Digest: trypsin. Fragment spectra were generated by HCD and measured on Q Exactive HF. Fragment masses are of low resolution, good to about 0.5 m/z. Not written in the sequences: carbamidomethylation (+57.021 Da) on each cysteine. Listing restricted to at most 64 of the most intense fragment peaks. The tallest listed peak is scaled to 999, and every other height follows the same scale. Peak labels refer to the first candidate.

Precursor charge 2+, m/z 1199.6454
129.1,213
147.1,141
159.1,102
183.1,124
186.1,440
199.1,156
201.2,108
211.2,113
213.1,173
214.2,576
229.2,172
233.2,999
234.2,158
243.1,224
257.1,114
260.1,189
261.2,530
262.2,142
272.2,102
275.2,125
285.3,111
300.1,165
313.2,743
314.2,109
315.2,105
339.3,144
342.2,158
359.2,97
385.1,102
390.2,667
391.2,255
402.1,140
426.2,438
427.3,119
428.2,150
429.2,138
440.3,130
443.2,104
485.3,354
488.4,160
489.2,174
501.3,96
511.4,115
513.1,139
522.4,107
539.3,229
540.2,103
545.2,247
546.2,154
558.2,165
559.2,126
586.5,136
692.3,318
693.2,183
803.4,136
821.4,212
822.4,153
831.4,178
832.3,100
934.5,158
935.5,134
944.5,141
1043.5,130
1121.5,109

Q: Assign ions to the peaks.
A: b3 (313.2), b2 (214.2), a2 (186.1), b4 (426.2), y4 (485.3), b5 (539.3), y8 (831.4), y9 (944.5), y1 (147.1), y10 (1043.5), y2 (275.2), b4 isotope (427.3), a5 (511.4), y2-H2O (257.1), b5 isotope (540.2), y8 isotope (832.3)

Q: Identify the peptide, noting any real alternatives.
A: NVVLLLTDDQDEVLGGMTPLKK (prob. 99%)

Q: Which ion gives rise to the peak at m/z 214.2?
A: The peak at m/z 214.2 belongs to b2, i.e. the first 2 residues (NV), charge 1+.

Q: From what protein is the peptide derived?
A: N-acetylglucosamine-6-sulfatase (GNS, P15586), residues 48 to 69.

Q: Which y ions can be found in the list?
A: y1, y2, y4, y8, y9 and y10.

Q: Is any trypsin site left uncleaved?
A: 1 left uncut: after K21.